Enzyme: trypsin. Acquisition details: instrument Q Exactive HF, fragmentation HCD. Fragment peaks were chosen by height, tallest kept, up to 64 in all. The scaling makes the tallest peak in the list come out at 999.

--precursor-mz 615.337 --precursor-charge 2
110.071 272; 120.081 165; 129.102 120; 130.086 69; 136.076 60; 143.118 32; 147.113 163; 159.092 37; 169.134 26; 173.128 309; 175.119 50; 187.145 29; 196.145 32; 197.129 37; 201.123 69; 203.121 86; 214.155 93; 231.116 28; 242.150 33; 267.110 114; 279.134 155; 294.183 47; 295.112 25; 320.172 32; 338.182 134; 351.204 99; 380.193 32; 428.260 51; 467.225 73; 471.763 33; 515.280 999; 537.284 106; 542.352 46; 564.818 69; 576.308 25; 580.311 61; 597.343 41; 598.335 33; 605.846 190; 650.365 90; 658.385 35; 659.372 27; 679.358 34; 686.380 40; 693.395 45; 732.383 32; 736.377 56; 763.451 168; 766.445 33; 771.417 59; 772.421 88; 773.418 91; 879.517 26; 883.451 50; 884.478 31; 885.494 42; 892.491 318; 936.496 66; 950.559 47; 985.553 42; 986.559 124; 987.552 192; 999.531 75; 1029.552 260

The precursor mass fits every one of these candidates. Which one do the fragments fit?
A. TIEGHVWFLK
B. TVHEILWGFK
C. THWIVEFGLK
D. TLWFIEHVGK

It is B, TVHEILWGFK. Series b and y, matched ions: 2 for A, 16 for B, 2 for C and 2 for D.

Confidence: 99%
Peak assignments:
* 110.07 = imm. H
* 120.08 = imm. F
* 129.10 = y1-H2O
* 130.09 = y1-NH3
* 147.11 = y1
* 159.09 = imm. W
* 173.13 = a2
* 201.12 = b2
* 267.11 = HE internal
* 294.18 = y2
* 320.17 = b3-H2O
* 338.18 = b3
* 351.20 = y3
* 380.19 = HEI internal
* 467.23 = b4
* 515.28 = y8^2+
* 537.28 = y4
* 564.82 = y9^2+
* 580.31 = b5
* 650.37 = y5
* 693.40 = b6
* 763.45 = y6
* 892.49 = y7
* 936.50 = b8
* 1029.55 = y8